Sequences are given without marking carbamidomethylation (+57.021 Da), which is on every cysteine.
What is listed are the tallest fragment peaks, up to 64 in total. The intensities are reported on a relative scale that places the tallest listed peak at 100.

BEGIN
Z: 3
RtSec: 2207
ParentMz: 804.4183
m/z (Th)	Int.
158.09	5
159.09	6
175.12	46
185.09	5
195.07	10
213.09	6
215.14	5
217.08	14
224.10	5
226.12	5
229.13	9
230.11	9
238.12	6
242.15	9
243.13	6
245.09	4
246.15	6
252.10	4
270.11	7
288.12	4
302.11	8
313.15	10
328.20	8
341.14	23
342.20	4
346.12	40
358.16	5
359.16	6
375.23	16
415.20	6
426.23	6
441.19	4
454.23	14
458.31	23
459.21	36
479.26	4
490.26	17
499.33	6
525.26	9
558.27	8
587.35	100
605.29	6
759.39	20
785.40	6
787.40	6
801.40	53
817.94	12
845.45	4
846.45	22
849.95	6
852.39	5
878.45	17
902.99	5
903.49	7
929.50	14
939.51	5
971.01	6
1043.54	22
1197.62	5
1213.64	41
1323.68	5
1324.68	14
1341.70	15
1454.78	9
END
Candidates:
1. ETGALAIGPM(+15.99)LQGLNKPVN(+0.98)DLSR, probability 0.95
Mods: oxidation on M10 and deamidation on N19 | Chemical formula: C103H175N29O35S | Error: -8.1 ppm | Bond coverage: 14 of 22 | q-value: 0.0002 | Organism: Flavobacterium johnsoniae | Observed mass: 2410.233 Da | Order not fixed by the main ion series: E1-G3, L5-I7, P9-M10, G13-L14, P17-V18, L21-S22
Fragment ions:
175.12 → y1
375.23 → y3
490.26 → y4
605.29 → y5
801.40 → y7
929.50 → y8
1043.54 → y9
1213.64 → y11
1341.70 → y12
1454.78 → y13
849.95 → y15 2+
878.45 → y16 2+
288.12 → b3
359.16 → b4
158.09 → y1-NH3
1323.68 → y12-H2O
1324.68 → y12-NH3
817.94 → y15-CH4SO 2+
846.45 → y16-CH4SO 2+
213.09 → b2-H2O
270.11 → b3-H2O
341.14 → b4-H2O
454.23 → b5-H2O
525.26 → b6-H2O
845.45 → b17-H2O 2+
230.11 → internal-TGA
242.15 → internal-LQ
245.09 → internal-PM(+15.99)
302.11 → internal-GPM(+15.99)
415.20 → internal-IGPM(+15.99)

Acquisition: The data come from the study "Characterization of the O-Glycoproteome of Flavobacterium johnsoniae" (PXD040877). The specimen is from Flavobacterium johnsoniae UW101. For digestion, trypsin was used. Instrument for these spectra: Orbitrap Fusion Lumos.